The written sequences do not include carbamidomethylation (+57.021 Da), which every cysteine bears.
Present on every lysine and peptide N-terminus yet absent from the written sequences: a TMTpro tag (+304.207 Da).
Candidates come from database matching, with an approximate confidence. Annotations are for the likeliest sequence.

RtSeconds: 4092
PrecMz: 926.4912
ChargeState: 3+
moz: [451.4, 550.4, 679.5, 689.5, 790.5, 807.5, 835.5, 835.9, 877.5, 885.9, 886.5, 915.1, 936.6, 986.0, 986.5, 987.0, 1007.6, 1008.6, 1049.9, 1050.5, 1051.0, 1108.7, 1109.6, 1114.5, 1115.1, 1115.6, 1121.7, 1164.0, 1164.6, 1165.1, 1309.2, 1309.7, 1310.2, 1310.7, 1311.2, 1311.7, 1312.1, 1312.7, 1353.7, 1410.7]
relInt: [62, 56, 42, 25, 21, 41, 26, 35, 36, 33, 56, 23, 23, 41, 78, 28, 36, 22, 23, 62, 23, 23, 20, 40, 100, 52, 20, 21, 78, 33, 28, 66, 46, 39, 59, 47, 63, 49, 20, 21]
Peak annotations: 451.4 (y1); 550.4 (y2); 679.5 (y3); 689.5 (b3); 790.5 (y4-NH3); 807.5 (y4); 835.5 (b13²⁺); 885.9 (b14²⁺); 936.6 (y5); 986.0 (b16²⁺); 1007.6 (y6); 1008.6 (y6 13C); 1050.5 (b17²⁺); 1108.7 (y7); 1109.6 (y7 13C); 1114.5 (b18²⁺); 1121.7 (b7); 1164.6 (b19²⁺)
Rank 1: LRDGFEVSGSGPYTAEQEVK
Certainty: 90%
Modifications: only the fixed ones
Chemical formula: C110[13C]14H195N27[15N]4O40
Error: -0.4 ppm
Intensity explained: 41%
Bond coverage: 9 of 19
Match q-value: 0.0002
Order not shown by the fragments: L1-D3, G4-V7, S8-Y13

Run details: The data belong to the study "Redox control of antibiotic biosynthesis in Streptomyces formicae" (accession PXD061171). Material from Streptomyces formicae was analysed. Experimental condition: material: whole-cell biomass; medium: SFM agar; time: 5 days growth. The proteins were cleaved with trypsin. Data were collected with CID fragmentation on Orbitrap Eclipse. Fragment tolerance: 0.5 m/z.